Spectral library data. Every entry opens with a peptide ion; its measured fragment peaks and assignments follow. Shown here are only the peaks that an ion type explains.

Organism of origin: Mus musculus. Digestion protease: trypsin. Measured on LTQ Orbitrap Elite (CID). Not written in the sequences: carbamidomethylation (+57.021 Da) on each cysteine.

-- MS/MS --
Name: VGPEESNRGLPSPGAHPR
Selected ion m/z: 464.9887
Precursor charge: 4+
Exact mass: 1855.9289
m/z        rel_int    Annotation
426.217    999        y16^4 isotope
425.967    998        y16^4
567.620    339        y16^3
586.627    268        y17^3
409.717    129        y8^2
440.473    104        y17^4 isotope
440.222    83         y17^4
317.674    69         y6^2
562.287    56         b17^3 2nd isotope
520.261    54         b10^2
492.256    50         y14^3
561.950    37         b17^3 isotope
634.339    30         y6
449.573    28         y13^3 isotope
537.289    28         y5
529.264    26         b16^3
449.243    26         y13^3
400.713    25         y8-H2O^2
561.618    24         b17^3
157.097    23         b2
818.430    21         y8
612.305    19         b12^2
535.270    18         y15^3
272.171    18         y2
603.301    17         b12-H2O^2
494.769    14         y10^2
Certainty: 99%